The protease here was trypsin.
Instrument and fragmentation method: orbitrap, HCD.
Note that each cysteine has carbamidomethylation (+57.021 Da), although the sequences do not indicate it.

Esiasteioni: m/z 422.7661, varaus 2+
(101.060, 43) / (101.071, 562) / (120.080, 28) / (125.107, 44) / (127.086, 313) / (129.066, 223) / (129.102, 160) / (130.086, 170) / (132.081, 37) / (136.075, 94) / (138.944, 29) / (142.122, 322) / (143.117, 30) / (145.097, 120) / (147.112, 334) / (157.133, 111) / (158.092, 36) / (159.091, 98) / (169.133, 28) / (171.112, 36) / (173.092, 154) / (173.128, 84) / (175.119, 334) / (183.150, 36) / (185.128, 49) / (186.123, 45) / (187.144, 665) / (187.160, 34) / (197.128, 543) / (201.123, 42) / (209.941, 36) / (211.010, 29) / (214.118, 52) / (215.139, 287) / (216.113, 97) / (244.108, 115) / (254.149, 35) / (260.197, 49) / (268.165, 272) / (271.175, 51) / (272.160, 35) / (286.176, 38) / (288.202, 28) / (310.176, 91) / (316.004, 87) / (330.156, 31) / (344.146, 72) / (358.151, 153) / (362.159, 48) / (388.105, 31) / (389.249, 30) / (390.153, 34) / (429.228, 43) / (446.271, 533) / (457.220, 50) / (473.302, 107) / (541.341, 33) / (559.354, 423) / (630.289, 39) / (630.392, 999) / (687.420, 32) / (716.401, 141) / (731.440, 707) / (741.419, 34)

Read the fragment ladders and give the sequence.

The precursor m/z of 422.7661 at charge 2+ translates to a neutral mass of 843.518 Da.

Stepping through the y ions from the C-terminus, beginning from water plus a proton (19.018):
y1 175.119: +156.101 = R
y2 288.202: +113.083 = L/I
y3 389.249: +101.047 = T
y4 446.271: +57.022 = G
y5 559.354: +113.083 = L/I
y6 630.392: +71.038 = A
y7 731.440: +101.048 = T
Remaining mass between the last y ion and MH+: 113.08 = L/I

Reading the b ions from the N-terminus, with a proton (1.007) as the start:
b2 215.139: +214.132 = perhaps L/I + T (order unknown)
b3 286.176: +71.037 = A

This spectrum was matched to ITALGTLR, which has a computed mass of 843.518 Da. Note that the steps do not separate L from I.

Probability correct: 99%
Interpreted peaks: 143.117 internal LG-CO, 145.097 internal TA-CO, 157.133 internal AL-CO, 158.092 y1-NH3, 171.112 internal LG, 173.092 internal TA, 175.119 y1, 185.128 internal AL, 187.144 a2, 197.128 b2-H2O, 215.139 b2, 254.149 internal LGT-H2O, 268.165 b3-H2O, 271.175 y2-NH3, 272.160 internal LGT, 286.176 b3, 288.202 y2, 389.249 y3, 446.271 y4, 541.341 y5-H2O, 559.354 y5, 630.392 y6, 731.440 y7